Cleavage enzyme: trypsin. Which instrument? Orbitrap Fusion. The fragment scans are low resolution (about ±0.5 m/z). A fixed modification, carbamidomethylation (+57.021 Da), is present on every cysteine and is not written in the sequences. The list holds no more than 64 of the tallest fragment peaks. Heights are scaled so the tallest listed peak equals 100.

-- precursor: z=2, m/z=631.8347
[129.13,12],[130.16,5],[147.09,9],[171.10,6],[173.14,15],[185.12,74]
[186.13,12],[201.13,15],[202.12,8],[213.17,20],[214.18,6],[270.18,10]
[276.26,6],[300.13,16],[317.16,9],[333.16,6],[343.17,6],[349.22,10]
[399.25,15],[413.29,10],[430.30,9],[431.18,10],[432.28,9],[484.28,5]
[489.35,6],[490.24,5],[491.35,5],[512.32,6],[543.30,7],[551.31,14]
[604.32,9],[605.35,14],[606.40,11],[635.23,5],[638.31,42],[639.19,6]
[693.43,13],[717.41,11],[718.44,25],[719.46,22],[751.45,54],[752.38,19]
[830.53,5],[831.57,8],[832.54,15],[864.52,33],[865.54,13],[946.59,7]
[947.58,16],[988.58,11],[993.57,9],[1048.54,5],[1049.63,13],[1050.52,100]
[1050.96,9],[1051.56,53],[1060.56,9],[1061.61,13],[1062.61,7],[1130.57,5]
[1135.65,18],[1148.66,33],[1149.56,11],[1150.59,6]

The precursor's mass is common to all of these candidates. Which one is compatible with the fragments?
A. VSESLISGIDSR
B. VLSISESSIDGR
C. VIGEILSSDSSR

Select C (VIGEILSSDSSR). Matched b and y ions per candidate: 3 for A, 4 for B and 12 for C.

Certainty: 99%
Matched peaks:
1050.52  y10
185.12  a2
751.45  y7
638.31  y6
864.52  y8
213.17  b2
752.38  y7 iso1
399.25  b4
551.31  y5
865.54  y8 iso1
349.22  y3
270.18  b3
993.57  y9
1060.56  a11
512.32  b5
639.19  y6 iso1
484.28  a5